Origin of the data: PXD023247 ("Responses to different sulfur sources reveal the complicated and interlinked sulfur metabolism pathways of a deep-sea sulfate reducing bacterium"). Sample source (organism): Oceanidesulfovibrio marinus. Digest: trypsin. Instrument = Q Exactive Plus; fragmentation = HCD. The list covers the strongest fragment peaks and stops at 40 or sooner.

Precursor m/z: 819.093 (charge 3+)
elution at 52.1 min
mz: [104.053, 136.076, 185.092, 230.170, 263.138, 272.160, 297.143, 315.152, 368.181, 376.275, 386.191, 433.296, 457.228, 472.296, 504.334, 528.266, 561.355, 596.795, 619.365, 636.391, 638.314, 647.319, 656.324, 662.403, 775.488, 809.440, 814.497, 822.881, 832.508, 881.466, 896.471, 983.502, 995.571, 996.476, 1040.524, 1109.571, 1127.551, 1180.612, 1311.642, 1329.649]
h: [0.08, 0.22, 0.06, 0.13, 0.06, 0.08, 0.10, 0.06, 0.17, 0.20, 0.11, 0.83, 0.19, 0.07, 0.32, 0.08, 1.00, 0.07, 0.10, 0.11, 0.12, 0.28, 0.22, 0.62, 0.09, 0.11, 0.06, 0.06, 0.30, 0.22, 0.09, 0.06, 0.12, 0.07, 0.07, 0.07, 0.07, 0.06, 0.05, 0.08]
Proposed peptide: [+229.1629]-LEFW[+3.9949]SSGSTTMYGLTGAGK[+229.1629], 90%
PTMs: a TMT 6/10/11-plex tag on the N-terminus, oxidation to kynurenine on W4 and a TMT 6/10/11-plex tag on K19
Calculated mass: 2454.2507 Da
Matched intensity: 69%
Bonds covered: 16 of 18
Protein match: Dissimilatory sulfite reductase-asociated protein DsvD (DQK91_03405, A0A6P1ZJF5)
Residues: 51-69
Measured neutral mass: 2454.257 Da
Fragment annotation:
- y1, 376.28
- y2, 433.30
- y3, 504.33
- y4, 561.36
- y5, 662.40
- y6, 775.49
- y7, 832.51
- y8, 995.57
- b2, 472.30
- b3, 619.37
- b4, 809.44
- b5, 896.47
- b6, 983.50
- b7, 1040.52
- b8, 1127.55
- b10, 1329.65
- y7-H2O, 814.50
- b10-H2O, 1311.64
- int(GLT), 272.16
- immonium M, 104.05
- immonium Y, 136.08
- cleaved tag, 230.17